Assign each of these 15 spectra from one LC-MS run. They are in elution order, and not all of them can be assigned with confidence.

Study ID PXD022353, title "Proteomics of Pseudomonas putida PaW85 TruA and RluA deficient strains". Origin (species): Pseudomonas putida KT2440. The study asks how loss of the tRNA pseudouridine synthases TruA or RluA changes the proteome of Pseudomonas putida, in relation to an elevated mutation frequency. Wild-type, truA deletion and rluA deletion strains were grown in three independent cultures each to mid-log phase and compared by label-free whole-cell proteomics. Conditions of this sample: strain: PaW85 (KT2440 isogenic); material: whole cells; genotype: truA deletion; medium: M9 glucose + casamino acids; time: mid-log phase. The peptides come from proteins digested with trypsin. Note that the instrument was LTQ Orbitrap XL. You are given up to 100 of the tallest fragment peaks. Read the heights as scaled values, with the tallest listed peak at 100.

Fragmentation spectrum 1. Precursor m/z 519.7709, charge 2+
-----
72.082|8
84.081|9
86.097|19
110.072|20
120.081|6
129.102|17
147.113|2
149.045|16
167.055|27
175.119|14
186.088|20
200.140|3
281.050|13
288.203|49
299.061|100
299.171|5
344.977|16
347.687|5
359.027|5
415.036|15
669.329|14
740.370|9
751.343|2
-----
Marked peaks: 175.119 [y(1) +R] | 288.203 [y(2) +I] | 669.329 [y(5) +HED] | 740.370 [y(6) +A] | 186.088 [b(2) +AN] | 299.171 [b(3) +L] | 751.343 [b(7)] | 86.097 [L/I immonium] | 110.072 [H immonium]
Interpretation: ANLAHEDIR, probability 99%
Modifications: none | Calculated monoisotopic mass: 1037.5254 Da | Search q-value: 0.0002 | Protein match: TonB-dependent ferric siderophore receptor (PP_1847, Q88LT1) | Location: 204-212 | Taxon: Pseudomonas putida

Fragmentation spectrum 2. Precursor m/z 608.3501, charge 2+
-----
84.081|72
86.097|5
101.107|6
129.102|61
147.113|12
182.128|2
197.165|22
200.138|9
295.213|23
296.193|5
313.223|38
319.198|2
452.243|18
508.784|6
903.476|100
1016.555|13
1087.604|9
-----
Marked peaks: 147.113 [y(1) +K] | 319.198 [y(3) +TA] | 903.476 [y(9)] | 452.243 [y(9)++] | 1016.555 [y(10) +L] | 508.784 [y(10)++] | 1087.604 [y(11) +A] | 200.138 [b(2) +KA] | 313.223 [b(3) +L] | 129.102 [y(1)-H2O] | 182.128 [b(2)-H2O] | 295.213 [b(3)-H2O] | 296.193 [b(3)-NH3] | 101.107 [a(1)] | 84.081 [K-NH3 immonium] | 86.097 [L/I immonium]
Interpretation: KALPADTSITAK, probability 90%
Modifications: none | Calculated monoisotopic mass: 1214.6871 Da | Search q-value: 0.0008 | Protein match: Organic hydroperoxide resistance protein (ohr, Q88LR9) | Location: 74-85 | Taxon: Pseudomonas putida

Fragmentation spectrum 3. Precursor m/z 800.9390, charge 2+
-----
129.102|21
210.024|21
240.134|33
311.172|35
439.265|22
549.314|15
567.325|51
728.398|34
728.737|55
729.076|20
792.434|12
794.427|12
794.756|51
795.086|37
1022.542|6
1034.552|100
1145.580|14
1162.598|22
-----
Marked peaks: 1034.552 [y(9)] | 240.134 [b(3) +APA] | 311.172 [b(4) +A] | 439.265 [b(5) +K] | 567.325 [b(6) +Q] | 129.102 [y(1)-H2O] | 1145.580 [y(10)-NH3] | 549.314 [b(6)-H2O]
Interpretation: APAAKQPVLESYQAK, probability 90%
Modifications: none | Calculated monoisotopic mass: 1599.8621 Da | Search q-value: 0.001 | Protein match: DUF2059 domain-containing protein (PP_1756, Q88M19) | Location: 64-78 | Taxon: Pseudomonas putida

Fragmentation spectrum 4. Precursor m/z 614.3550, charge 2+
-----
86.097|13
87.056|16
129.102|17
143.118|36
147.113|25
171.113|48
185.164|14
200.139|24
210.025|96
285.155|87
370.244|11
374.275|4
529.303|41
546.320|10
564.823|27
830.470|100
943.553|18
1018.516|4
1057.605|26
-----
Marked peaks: 147.113 [y(1) +K] | 374.275 [y(3) +KV] | 546.320 [y(5) +GD] | 830.470 [y(8) +GNL] | 943.553 [y(9) +L] | 1057.605 [y(10) +N] | 529.303 [y(10)++] | 564.823 [y(11)++ +A] | 171.113 [b(2) +VA] | 285.155 [b(3) +N] | 129.102 [y(1)-H2O] | 143.118 [a(2)] | 86.097 [L/I immonium] | 87.056 [N immonium]
Interpretation: VANLGNLGDKVK, probability 99%
Modifications: none | Calculated monoisotopic mass: 1226.6983 Da | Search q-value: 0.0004 | Protein match: Large ribosomal subunit protein bL9 (rplI, Q88DF1) | Location: 9-20 | Taxon: Pseudomonas putida

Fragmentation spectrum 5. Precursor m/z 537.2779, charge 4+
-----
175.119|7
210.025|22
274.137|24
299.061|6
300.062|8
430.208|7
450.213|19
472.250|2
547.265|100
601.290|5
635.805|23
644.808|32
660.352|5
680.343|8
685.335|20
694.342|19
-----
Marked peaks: 175.119 [y(1) +R] | 450.213 [y(4) +SMG] | 547.265 [y(5) +P] | 274.137 [y(5)++] | 660.352 [y(6) +I] | 601.290 [b(11)++] | 644.808 [b(12)++ +S] | 430.208 [b(12)+++] | 694.342 [b(13)++ +V] | 635.805 [b(12)-H2O++] | 685.335 [b(13)-H2O++]
Interpretation: TPALC[+57.0215]LHGVHDSVVIPSMGR, probability 90%
Modifications: carbamidomethylation on C5 | Calculated monoisotopic mass: 2145.0823 Da | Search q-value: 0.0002 | Protein match: Carboxylesterase 2 (estB, Q88NB6) | Location: 158-177 | Taxon: Pseudomonas putida

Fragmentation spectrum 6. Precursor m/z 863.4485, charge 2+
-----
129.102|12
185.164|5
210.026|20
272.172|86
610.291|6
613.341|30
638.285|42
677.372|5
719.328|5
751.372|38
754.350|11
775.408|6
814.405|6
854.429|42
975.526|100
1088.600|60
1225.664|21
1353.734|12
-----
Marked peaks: 272.172 [y(2) +PR] | 775.408 [y(7)] | 975.526 [y(9) +LS] | 1088.600 [y(10) +I] | 1225.664 [y(11) +H] | 613.341 [y(11)++] | 1353.734 [y(13) +GA] | 677.372 [y(13)++] | 638.285 [b(7)] | 751.372 [b(8) +I] | 610.291 [a(7)] | 854.429 [prec-H2O++]
Interpretation: GSEVGAHILSGAVFEPR, probability 90%
Modifications: none | Calculated monoisotopic mass: 1724.8846 Da | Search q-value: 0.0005 | Protein match: Electron transfer flavoprotein-ubiquinone oxidoreductase (PP_4203, Q88F95) | Location: 51-67 | Taxon: Pseudomonas putida

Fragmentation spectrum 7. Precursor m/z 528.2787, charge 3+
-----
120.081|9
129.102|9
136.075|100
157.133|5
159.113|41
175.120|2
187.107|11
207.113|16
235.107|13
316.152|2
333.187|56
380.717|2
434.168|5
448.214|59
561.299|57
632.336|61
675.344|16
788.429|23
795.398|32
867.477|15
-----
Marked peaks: 175.120 [y(1) +R] | 333.187 [y(3) +TG] | 448.214 [y(4) +D] | 561.299 [y(5) +L] | 632.336 [y(6) +A] | 795.398 [y(7) +Y] | 675.344 [b(6)] | 788.429 [b(7) +I] | 207.113 [int. YA-CO] | 235.107 [int. YA] | 434.168 [int. NDFG] | 120.081 [F immonium] | 136.075 [Y immonium]
Interpretation: LKNDFGIYALDTGR, probability 99%
Modifications: none | Calculated monoisotopic mass: 1581.8151 Da | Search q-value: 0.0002 | Protein match: Aminotransferase (tyrB, Q88LG1) | Location: 363-376 | Taxon: Pseudomonas putida

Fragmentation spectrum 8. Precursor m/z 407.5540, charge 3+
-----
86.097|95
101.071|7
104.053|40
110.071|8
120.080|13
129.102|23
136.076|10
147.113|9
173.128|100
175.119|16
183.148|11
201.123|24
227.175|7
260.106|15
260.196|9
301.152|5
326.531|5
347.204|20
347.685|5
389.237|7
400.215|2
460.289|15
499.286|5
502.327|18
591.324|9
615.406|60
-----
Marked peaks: 175.119 [y(1) +R] | 347.204 [y(3) +AT] | 460.289 [y(4) +L] | 591.324 [y(5) +M] | 301.152 [b(3) +TAQ] | 400.215 [b(4) +V] | 499.286 [b(5) +V] | 86.097 [L/I immonium] | 101.071 [Q immonium] | 104.053 [M immonium]
Interpretation: TAQVVMMLATR, probability 99%
Modifications: none | Calculated monoisotopic mass: 1219.6417 Da | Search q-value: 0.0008 | Protein match: 4-hydroxythreonine-4-phosphate dehydrogenase (pdxA, Q88QT5) | Location: 146-156 | Taxon: Pseudomonas putida

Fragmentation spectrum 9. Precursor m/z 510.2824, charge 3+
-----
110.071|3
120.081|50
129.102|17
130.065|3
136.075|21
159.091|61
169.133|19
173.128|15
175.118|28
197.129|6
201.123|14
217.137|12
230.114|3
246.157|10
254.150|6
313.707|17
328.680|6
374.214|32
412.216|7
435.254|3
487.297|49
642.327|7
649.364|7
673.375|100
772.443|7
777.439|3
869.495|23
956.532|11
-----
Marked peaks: 175.118 [y(1) +R] | 246.157 [y(2) +A] | 374.214 [y(3) +Q] | 487.297 [y(4) +L] | 673.375 [y(5) +W] | 772.443 [y(6) +V] | 869.495 [y(7) +P] | 435.254 [y(7)++] | 956.532 [y(8) +S] | 201.123 [b(2) +LS] | 328.680 [y(5)-NH3++] | 254.150 [b(3)-H2O] | 642.327 [b(7)-H2O] | 173.128 [a(2)] | 169.133 [int. PV-CO] | 197.129 [int. PV] | 230.114 [int. SAA] | 159.091 [W immonium]
Interpretation: LSAAMVSPVWLQAR, probability 99%
Modifications: none | Calculated monoisotopic mass: 1527.8232 Da | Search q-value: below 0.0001 | Protein match: 2-ketogluconokinase (kguK, Q88HH9) | Location: 117-130 | Taxon: Pseudomonas putida

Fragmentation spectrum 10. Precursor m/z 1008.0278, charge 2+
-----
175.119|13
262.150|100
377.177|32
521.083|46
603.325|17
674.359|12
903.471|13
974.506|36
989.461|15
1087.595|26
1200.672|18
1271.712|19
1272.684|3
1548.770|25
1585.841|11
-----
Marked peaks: 175.119 [y(1) +R] | 603.325 [y(5)] | 674.359 [y(6) +A] | 903.471 [y(8) +TQ] | 974.506 [y(9) +A] | 1087.595 [y(10) +I] | 1200.672 [y(11) +L] | 1271.712 [y(12) +A] | 1585.841 [y(15) +DAQ]
Interpretation: SSVGVDAQALIATQAPSMLR, probability 90%
Modifications: none | Calculated monoisotopic mass: 2014.0517 Da | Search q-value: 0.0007 | Protein match: OLD protein-like TOPRIM domain-containing protein (PP_3680, Q88GP0) | Location: 363-382 | Taxon: Pseudomonas putida

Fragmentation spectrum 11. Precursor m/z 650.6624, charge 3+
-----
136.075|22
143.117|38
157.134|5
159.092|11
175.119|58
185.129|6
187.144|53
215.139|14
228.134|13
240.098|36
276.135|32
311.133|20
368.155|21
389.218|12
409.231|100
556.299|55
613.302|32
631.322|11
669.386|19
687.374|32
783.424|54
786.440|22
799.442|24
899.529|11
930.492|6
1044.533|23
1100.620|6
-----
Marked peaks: 175.119 [y(1) +R] | 409.231 [y(3) +PH] | 556.299 [y(4) +F] | 669.386 [y(5) +L] | 783.424 [y(6) +N] | 930.492 [y(7) +F] | 1044.533 [y(8) +N] | 631.322 [b(6)] | 240.098 [b(2)-NH3] | 311.133 [b(3)-NH3] | 368.155 [b(4)-NH3] | 613.302 [b(6)-H2O] | 228.134 [int. NL] | 276.135 [int. FQ]
Interpretation: QQAGFVFQNFNLFPHR, probability 99%
Modifications: none | Calculated monoisotopic mass: 1948.9696 Da | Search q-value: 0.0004 | Protein match: Sulfur compound ABC transporter-ATP-binding subunit (sctC, Q88RA8) | Location: 83-98 | Taxon: Pseudomonas putida

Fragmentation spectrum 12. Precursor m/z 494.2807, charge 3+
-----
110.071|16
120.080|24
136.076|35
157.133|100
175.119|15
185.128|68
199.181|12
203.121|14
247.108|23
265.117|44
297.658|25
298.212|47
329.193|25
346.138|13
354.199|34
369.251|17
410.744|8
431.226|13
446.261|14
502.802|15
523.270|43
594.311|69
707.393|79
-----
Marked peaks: 175.119 [y(1) +R] | 329.193 [y(3) +PG] | 523.270 [y(5) +GH] | 594.311 [y(6) +A] | 297.658 [y(6)++] | 707.393 [y(7) +L] | 354.199 [y(7)++] | 410.744 [y(8)++ +I] | 446.261 [y(9)++ +A] | 502.802 [y(10)++ +L] | 346.138 [b(3)-H2O] | 265.117 [a(2)] | 157.133 [int. AL-CO] | 185.128 [int. AL] | 298.212 [int. ALL] | 369.251 [int. ALLA] | 110.071 [H immonium] | 136.076 [Y immonium]
Interpretation: EYALLAILAGHPGR, probability 50%; else EYALLALLAGHPGR, probability 50%
The I/L forms fit the peaks equally well.

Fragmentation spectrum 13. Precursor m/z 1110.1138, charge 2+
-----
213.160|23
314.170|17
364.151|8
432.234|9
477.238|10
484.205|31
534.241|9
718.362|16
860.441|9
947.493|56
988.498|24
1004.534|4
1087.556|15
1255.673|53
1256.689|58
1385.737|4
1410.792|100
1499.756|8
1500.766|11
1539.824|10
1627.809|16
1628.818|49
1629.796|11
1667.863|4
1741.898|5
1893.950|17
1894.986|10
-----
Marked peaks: 534.241 [y(4)] | 718.362 [y(6) +AI] | 860.441 [y(8) +AA] | 988.498 [y(9) +Q] | 1087.556 [y(10) +V] | 1410.792 [y(13) +PLL] | 1539.824 [y(14) +E] | 1667.863 [y(16) +GA] | 1893.950 [y(18) +PE] | 947.493 [y(18)++] | 213.160 [b(2) +IV] | 484.205 [int. PEGAE]
Interpretation: IVLPEGAEPLLVQAAAIC[+57.0215]QAR, probability 99%
Modifications: carbamidomethylation on C18 | Calculated monoisotopic mass: 2218.2144 Da | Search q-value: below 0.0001 | Protein match: Phosphate acetyltransferase (pta, Q88PS4) | Location: 389-409 | Taxon: Pseudomonas putida
Likely co-fragmented peptide: IAEYLGADEPSLENALVWAR, 2+, precursor 1109.06. Ions: 314.170 [b(3)] | 432.234 [y(3)] | 1255.673 [y(11)] | 1627.809 [y(15)]

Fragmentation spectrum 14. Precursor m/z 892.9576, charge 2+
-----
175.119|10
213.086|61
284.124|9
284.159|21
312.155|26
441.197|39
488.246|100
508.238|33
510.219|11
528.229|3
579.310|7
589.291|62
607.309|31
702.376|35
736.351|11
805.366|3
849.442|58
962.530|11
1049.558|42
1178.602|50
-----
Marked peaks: 175.119 [y(1) +R] | 488.246 [y(4) +PSE] | 589.291 [y(5) +T] | 702.376 [y(6) +L] | 849.442 [y(7) +F] | 962.530 [y(8) +L] | 1049.558 [y(9) +S] | 1178.602 [y(10) +E] | 508.238 [b(5)] | 607.309 [b(6) +V] | 736.351 [b(7) +E] | 805.366 [b(8)-H2O] | 579.310 [a(6)] | 213.086 [int. PD] | 284.124 [int. APD] | 312.155 [int. PDV] | 441.197 [int. PDVE] | 528.229 [int. PDVES]
Interpretation: [-17.0265]-QLAPDVESLFLTPSER, probability 99%
Modifications: cyclisation to pyroglutamate on the N-terminus | Calculated monoisotopic mass: 1783.8992 Da | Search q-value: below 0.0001 | Protein match: Phosphopantetheine adenylyltransferase (coaD, Q88CQ7) | Location: 107-122 | Taxon: Pseudomonas putida

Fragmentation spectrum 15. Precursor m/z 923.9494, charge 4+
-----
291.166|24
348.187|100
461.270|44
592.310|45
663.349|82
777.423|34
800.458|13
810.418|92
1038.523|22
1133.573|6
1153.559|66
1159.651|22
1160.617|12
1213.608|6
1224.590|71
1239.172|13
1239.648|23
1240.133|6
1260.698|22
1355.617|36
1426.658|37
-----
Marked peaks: 291.166 [y(3) +SGK] | 348.187 [y(4) +G] | 461.270 [y(5) +I] | 592.310 [y(6) +M] | 663.349 [y(7) +A] | 810.418 [y(8) +F] | 1038.523 [y(10) +DL] | 1153.559 [y(11) +D] | 1224.590 [y(12) +A] | 1355.617 [y(13) +M] | 1426.658 [y(14) +A] | 777.423 [b(7)] | 1159.651 [b(11)] | 1260.698 [b(12) +T] | 1133.573 [b(21)++]
Interpretation: GSLYVTRPTLATYANNAENTQAMADDLFAMIGSGK picked at isotope +1, probability 90%
Modifications: none | Calculated monoisotopic mass: 3690.7658 Da